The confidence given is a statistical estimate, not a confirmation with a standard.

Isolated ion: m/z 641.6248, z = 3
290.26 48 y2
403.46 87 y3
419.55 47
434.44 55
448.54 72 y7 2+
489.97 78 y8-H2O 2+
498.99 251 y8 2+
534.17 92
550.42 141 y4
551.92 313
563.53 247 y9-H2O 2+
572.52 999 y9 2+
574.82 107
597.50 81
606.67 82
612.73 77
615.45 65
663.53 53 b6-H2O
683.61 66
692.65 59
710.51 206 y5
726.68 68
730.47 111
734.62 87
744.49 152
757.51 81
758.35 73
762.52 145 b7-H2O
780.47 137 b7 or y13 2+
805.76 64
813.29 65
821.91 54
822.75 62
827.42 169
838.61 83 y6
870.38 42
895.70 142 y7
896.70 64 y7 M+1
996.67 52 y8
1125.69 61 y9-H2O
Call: FSESTT(+27.99)VFTGQC(+57.02)FIDR
Assignment confidence: outside chance
Also possible: (+27.99)-FSESTTVFTGQC(+57.02)FIDR - outside chance; FSES(+27.99)TTVFTGQC(+57.02)FIDR - outside chance; FS(+27.99)ESTTVFTGQC(+57.02)FIDR - outside chance
These differ only in where the modification sits.
Measured neutral mass: 1921.853 Da

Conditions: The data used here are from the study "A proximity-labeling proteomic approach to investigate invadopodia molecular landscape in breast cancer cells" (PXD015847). Biological source: Homo sapiens. Recorded for this sample: strain: MDA-MB-231; material: cells; extract: avidin pulldown of biotinylated proteins. The sample was digested using trypsin. Spectra from LTQ Orbitrap Velos. Fragments were measured at unit resolution, so match them within 0.5 m/z.